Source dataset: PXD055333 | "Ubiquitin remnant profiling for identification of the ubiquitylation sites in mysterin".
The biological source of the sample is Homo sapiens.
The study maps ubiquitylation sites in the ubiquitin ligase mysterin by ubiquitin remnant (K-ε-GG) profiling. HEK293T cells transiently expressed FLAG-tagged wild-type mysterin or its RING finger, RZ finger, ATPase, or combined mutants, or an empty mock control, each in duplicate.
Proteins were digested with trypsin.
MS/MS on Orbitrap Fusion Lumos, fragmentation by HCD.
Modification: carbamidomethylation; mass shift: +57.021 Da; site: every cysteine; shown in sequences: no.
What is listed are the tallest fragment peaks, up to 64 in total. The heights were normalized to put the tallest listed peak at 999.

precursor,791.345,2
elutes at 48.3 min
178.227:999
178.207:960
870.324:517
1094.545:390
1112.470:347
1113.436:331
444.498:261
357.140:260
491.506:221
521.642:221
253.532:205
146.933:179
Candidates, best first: {"(+42.01)-AENLK(+114.04)GCSVCCK": "strong"}
Modified residues: acetylation on the N-terminus and a diglycine remnant of ubiquitin on K5
Formula: C61H104N20O23S3
Calculated mass: 1580.6745 Da
Protein match: Histone-lysine N-methyltransferase SUV39H1 (SUV39H1, O43463)
Protein positions: 2-13
Observed mass: 1580.675 Da
Assignments:
m/z 357.140: b3
m/z 870.324: y7
m/z 1112.470: y8